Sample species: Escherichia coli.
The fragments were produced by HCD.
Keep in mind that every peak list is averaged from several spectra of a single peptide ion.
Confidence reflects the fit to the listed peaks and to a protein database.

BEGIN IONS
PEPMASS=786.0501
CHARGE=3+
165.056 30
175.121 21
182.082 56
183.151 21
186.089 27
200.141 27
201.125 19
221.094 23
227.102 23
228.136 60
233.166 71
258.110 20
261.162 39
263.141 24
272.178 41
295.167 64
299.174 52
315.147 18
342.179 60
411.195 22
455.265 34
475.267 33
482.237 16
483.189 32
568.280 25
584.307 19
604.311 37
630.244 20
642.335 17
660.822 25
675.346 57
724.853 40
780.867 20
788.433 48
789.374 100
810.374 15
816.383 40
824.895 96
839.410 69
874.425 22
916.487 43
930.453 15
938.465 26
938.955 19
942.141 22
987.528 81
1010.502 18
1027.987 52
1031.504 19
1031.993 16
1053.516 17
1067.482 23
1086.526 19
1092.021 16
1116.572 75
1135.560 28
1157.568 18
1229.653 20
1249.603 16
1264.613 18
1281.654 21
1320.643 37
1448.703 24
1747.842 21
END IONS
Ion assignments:
b14++	789.374
b15++	824.895
b7	839.410
y2	295.167
y1	182.082
internal AVQ	299.174
b13++	724.853
b15-NH3++	816.383
b12	1320.643
b4	483.189
b10	1135.560
b17++	938.465
b12++	660.822
b10++	568.280
b13	1448.703
b2	221.094
internal PAQN	411.195
b16++	874.425
b16	1747.842
b14-NH3++	780.867
b18++	1031.504
b17++ 13C	938.955
b11	1249.603
b18++ 13C	1031.993
internal PAQNA	482.237
Peptide candidates:
1. YGFDISRPAQNAQEAVQWLY (near certain)
Elemental formula: C108H154N28O32; Calculated monoisotopic mass: 2355.1284 Da; Bonds covered: 13 of 19; Source protein: PFL-like enzyme TdcE (tdcE, P42632); Organism: Escherichia coli; Order not fixed by the main ion series: Y1-G2, F3-D4, I5-R7, P8-Q10